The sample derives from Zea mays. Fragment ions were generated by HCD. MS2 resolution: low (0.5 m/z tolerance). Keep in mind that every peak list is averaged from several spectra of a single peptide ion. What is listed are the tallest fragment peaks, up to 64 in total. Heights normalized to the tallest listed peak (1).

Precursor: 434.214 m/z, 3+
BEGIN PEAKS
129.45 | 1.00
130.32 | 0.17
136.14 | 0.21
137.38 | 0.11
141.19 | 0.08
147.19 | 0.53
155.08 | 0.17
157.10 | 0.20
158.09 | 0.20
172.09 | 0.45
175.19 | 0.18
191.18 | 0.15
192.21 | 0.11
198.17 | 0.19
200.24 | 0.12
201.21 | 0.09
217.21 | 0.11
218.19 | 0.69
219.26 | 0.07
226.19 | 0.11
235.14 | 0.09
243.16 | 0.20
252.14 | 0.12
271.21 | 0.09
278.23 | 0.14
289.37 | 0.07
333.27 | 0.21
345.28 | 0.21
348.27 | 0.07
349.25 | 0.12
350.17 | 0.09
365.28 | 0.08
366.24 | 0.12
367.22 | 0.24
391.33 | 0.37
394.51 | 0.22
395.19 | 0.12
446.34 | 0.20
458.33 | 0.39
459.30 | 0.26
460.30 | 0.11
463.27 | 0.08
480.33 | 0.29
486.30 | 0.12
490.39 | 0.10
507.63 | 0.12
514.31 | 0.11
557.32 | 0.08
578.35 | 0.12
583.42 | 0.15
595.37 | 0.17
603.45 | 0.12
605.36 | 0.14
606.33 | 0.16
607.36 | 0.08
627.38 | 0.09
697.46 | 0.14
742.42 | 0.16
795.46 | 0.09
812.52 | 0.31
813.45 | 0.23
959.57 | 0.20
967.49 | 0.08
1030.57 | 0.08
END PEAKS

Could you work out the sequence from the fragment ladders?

The precursor ion at m/z 434.214 carries charge 3+, so its neutral mass is 1299.620 Da.

y series from the C-terminal end, starting value H2O + H+ (19.018):
y1 147.19: +128.17 = K/Q
y2 218.19: +71.00 = A
y3 333.27: +115.08 = D
y4 446.34: +113.07 = L/I
y5 583.42: +137.08 = H
y6 697.46: +114.04 = N
y7 812.52: +115.06 = D
y8 959.57: +147.05 = F
y9 1030.57: +71.00 = A
End of the y ladder to MH+: 270.06 = a gap consistent with N + R

In the b series, reading runs from the N-terminus and begins at a proton (1.007):
b 157.10: +156.09 = a gap consistent with R, or G + V
b 271.21: +114.11 = N

Result: [156.09 Da]NAFDNHLDA(K/Q), incomplete where a mass is shown. Read L as L or I.

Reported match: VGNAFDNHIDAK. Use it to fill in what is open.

156.09 Da is VG, whose residues add up to 156.090.
The peptide's calculated mass is 1299.621 Da.

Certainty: 0.99
Peak annotations:
m/z 147.19: y1
m/z 218.19: y2
m/z 333.27: y3
m/z 446.34: y4
m/z 583.42: y5
m/z 697.46: y6
m/z 349.25: y6++
m/z 812.52: y7
m/z 959.57: y8
m/z 480.33: y8++
m/z 1030.57: y9
m/z 157.10: b2
m/z 271.21: b3
m/z 200.24: y2-H2O
m/z 795.46: y7-NH3
m/z 243.16: a3